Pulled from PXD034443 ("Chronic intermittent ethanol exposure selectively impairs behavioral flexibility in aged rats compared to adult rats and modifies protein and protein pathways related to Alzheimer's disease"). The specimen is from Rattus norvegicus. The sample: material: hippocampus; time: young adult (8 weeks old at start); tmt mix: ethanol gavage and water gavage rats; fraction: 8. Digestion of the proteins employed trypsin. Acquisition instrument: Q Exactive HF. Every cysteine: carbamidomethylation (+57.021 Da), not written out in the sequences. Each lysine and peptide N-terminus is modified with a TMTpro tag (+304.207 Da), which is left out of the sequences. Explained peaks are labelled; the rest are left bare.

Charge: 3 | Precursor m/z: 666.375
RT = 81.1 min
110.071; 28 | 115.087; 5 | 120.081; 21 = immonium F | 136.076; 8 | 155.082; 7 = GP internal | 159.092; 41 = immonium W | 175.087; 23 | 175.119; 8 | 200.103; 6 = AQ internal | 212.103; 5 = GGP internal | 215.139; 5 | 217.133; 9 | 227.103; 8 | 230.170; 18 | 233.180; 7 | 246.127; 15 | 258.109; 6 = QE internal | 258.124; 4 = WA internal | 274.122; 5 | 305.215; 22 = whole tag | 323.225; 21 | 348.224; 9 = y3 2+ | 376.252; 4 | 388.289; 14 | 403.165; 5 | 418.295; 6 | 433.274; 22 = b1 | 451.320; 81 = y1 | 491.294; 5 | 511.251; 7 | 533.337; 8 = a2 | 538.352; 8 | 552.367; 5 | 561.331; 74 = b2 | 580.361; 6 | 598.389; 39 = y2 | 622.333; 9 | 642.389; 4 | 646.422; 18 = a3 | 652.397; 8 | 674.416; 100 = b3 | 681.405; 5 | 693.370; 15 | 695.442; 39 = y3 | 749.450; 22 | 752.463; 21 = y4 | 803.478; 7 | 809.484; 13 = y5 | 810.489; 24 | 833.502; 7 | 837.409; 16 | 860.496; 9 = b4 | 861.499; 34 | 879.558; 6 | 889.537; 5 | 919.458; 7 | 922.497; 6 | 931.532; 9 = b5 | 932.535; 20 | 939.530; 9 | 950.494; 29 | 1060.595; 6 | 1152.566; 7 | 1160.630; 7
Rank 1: QQIWAQEGGPFK
Confidence in the match: secure
Close rivals: none
Mods: only the fixed ones; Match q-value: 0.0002; Protein match: Large ribosomal subunit protein bL32m (Mrpl32, D4AEG6); Protein positions: 211-222; Measured neutral mass: 1996.103 Da; Residues whose order the peaks leave open: Q6-E7